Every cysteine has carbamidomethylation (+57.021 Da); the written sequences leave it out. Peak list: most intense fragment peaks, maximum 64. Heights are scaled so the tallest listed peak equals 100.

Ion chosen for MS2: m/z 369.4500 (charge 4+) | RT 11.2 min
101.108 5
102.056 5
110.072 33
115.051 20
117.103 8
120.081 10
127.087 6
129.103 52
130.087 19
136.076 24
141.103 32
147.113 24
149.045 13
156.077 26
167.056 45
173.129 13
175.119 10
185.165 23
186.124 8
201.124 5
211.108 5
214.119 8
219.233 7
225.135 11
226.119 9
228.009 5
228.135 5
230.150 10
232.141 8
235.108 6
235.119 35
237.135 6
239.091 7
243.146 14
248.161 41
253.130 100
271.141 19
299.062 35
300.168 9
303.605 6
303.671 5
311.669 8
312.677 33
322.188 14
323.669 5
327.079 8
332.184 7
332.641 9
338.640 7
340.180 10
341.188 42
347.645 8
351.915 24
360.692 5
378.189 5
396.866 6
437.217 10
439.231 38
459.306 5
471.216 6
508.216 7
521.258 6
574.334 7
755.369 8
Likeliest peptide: IVQK(gg)HPHTGDTK
Posterior probability: 90%
Modifications: a diglycine remnant of ubiquitin on K4; Formula: C63H103N21O20; Monoisotopic mass: 1473.7688 Da; Error: +1.4 ppm; Matched intensity: 22%; Bonds covered: 4 of 11; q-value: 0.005; Protein match: Death-associated protein 1 (DAP, P51397); Location: 26-37; Organism: Homo sapiens; Order not shown by the fragments: I1-H5, P6-H7, T8-D10
Annotation:
101.108: K immonium
110.072: H immonium
129.103: y1-H2O
130.087: y1-NH3
147.113: y1
185.165: a2
230.150: y2-H2O
248.161: y2
378.189: y7 2+
521.258: y5
755.369: y7

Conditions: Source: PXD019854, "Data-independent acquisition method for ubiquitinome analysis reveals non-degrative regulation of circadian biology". The sample was sourced from Homo sapiens. The study develops a data-independent acquisition workflow for antibody-enriched diGly (ubiquitin remnant) peptides and applies it to TNF signaling and the circadian ubiquitinome in human cell lines. Sample details: strain: U2OS; material: cells; treatment: MG132 (proteasome inhibitor); dose: 10 µM; time: 4 h; medium: DMEM with 10% fetal bovine serum; extract: diGly (K-ε-GG) antibody enrichment; fraction: pool P2. Proteins were cut into peptides with trypsin. Recorded with HCD fragmentation (instrument: Q Exactive).